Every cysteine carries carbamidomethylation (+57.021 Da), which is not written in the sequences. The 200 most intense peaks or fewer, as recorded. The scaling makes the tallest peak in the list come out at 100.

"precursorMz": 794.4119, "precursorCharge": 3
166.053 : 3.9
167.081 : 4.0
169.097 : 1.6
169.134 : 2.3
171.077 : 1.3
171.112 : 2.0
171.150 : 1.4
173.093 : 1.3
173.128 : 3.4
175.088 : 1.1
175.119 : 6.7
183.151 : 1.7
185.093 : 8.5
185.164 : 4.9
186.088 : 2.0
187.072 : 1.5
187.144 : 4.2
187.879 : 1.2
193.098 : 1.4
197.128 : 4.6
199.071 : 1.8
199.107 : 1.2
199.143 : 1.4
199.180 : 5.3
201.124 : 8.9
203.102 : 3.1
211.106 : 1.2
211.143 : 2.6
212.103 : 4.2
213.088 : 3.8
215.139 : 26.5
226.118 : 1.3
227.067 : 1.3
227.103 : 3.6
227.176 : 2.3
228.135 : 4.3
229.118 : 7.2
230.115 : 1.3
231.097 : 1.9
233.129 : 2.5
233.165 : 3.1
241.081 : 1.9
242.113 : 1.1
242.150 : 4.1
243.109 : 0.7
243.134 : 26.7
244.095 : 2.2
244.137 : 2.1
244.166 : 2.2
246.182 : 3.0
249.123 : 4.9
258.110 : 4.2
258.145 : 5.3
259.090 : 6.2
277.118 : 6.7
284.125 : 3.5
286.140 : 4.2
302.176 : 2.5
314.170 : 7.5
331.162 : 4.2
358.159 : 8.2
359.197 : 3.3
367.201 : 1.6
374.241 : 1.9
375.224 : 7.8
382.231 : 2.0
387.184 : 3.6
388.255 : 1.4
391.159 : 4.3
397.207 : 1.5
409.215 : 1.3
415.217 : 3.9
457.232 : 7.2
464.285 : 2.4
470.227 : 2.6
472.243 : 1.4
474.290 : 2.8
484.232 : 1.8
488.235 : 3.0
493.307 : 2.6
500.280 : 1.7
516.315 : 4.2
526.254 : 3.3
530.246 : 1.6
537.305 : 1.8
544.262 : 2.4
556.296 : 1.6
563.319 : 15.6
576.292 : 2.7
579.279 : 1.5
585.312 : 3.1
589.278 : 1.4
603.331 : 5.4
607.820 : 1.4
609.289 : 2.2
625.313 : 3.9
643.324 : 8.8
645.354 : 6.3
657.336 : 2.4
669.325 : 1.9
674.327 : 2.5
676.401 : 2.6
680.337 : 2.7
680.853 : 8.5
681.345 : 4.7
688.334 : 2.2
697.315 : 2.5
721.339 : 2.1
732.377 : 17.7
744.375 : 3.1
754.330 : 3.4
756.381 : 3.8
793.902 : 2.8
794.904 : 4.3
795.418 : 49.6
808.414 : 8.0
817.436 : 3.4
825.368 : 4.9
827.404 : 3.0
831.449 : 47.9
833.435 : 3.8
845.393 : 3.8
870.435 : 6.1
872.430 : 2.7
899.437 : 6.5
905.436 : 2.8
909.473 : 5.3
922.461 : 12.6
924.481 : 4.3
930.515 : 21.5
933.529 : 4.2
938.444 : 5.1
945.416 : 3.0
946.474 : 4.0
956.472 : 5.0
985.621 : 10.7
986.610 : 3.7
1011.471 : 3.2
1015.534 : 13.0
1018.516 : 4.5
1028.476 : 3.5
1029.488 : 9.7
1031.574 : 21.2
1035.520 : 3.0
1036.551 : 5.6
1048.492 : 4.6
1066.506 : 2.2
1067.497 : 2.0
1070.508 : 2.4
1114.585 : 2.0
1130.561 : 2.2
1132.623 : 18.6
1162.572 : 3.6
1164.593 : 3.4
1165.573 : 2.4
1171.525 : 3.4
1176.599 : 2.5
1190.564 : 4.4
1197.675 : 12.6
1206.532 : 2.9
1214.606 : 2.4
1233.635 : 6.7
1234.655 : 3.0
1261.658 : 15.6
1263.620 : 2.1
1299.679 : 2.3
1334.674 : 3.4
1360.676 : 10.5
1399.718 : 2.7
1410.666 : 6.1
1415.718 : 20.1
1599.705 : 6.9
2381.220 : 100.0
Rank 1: LEATEVTTTTTTTTVVEEVVEK (confidence 0.99)
Mods: none; Calculated monoisotopic mass: 2380.2108 Da; Share of listed intensity explained: 38%; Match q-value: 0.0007; Species: Danio rerio; Observed mass: 2380.214 Da; Order not fixed by the main ion series: L1-E2, V20-K22
Annotation:
y(3) 375.224
y(4) 474.290
y(5) 603.331
y(5) 2+ 302.176
y(6) 732.377
y(7) 831.449
y(8) 930.515
y(9) 1031.574
y(10) 1132.623
y(11) 1233.635
b(2) 243.134
b(3) 314.170
b(4) 415.217
b(5) 544.262
b(6) 643.324
b(7) 744.375
b(9) 946.474
y(2)-H2O 258.145
y(10)-H2O 1114.585
b(4)-H2O 397.207
b(5)-H2O 526.254
b(6)-H2O 625.313
b(8)-H2O 827.404
b(11)-H2O 1130.561
a(2) 215.139
p 2381.220
internal VEE 358.159
internal VVEE 457.232
b(2) isotope 244.137

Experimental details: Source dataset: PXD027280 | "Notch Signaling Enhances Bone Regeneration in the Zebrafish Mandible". Sample organism: Danio rerio. The study asks how Notch signaling affects bone regeneration after mandibular injury in zebrafish, using pharmacological Notch inhibition and conditional transgenic Notch stimulation. Proteomics of the regenerating mandible tissue was used to examine how Notch shapes the metabolic landscape of the callus. Sample conditions: material: regenerating mandible tissue. Proteins were cut into peptides with trypsin. The instrument was Q Exactive HF. Fragments with a clear isotope pattern were recalculated as singly charged ions.